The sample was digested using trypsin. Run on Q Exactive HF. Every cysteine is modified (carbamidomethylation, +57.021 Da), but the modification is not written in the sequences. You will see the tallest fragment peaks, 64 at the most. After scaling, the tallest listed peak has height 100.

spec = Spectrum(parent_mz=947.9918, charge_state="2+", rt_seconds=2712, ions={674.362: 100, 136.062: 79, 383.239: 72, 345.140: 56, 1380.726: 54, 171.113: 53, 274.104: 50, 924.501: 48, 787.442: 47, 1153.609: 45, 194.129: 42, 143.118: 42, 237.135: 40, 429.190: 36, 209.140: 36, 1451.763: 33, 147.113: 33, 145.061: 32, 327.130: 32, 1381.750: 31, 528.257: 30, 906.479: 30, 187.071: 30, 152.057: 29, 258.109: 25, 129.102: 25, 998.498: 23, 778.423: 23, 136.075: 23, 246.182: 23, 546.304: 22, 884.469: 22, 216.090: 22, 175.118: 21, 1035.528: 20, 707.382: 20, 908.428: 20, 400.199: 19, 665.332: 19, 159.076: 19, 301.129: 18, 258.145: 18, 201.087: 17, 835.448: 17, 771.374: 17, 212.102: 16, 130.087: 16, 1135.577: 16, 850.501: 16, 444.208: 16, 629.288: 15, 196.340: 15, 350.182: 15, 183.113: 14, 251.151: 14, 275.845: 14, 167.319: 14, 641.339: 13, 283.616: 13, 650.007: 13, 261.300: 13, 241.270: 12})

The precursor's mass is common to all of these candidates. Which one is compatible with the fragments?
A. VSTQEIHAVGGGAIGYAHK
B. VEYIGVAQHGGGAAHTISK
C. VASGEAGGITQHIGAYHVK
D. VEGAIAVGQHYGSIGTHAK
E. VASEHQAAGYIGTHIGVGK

VASGEAGGITQHIGAYHVK, choice C.

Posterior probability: 99%
Matched peaks:
ion	m/z
y1-H2O	129.102
y1-NH3	130.087
imm. Y	136.075
a2	143.118
y1	147.113
b2	171.113
y2	246.182
GEA internal	258.109
b3	258.145
SGE internal	274.104
ASGE internal	345.140
y3	383.239
YHV internal	400.199
GAYH internal	429.190
b5	444.208
y4	546.304
b8	629.288
y6	674.362
y7	787.442
y8	924.501
y9-NH3	1035.528
y10	1153.609
y13	1380.726
y14	1451.763